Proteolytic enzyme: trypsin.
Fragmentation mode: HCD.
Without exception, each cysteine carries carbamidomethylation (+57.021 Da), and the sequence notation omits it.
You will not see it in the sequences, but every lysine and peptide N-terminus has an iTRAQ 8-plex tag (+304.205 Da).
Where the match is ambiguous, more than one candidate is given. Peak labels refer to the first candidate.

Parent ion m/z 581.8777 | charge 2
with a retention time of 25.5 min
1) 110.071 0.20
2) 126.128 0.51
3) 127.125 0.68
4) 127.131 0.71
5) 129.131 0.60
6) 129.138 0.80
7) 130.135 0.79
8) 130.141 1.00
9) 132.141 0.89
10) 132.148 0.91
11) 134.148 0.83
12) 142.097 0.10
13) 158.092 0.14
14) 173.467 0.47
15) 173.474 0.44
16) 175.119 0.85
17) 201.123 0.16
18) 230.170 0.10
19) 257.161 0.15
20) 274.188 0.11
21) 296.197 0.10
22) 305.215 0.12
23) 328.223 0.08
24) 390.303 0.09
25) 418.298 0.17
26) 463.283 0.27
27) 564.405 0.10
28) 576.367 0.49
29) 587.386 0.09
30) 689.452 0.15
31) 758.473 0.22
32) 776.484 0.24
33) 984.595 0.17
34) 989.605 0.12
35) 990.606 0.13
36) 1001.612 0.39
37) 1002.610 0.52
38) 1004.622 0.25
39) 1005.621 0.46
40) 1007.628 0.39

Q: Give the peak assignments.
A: y1 (175.119), y2 (274.188), y5 (587.386), b2 (463.283), b3 (576.367), b4 (689.452), b5 (776.484), y1-NH3 (158.092), y2-NH3 (257.161), b5-H2O (758.473), tag ion (305.215)

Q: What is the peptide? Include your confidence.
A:
  GTILSLVR - 99%

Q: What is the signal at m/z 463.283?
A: Ion: b2. m/z: 463.283. Corresponds to the first 2 residues (GT), charge 1+.

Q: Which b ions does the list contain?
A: b2, b3, b4 and b5.

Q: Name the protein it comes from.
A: Probable mannosyltransferase KTR4 (KTR4, P38131), residues 135 to 142.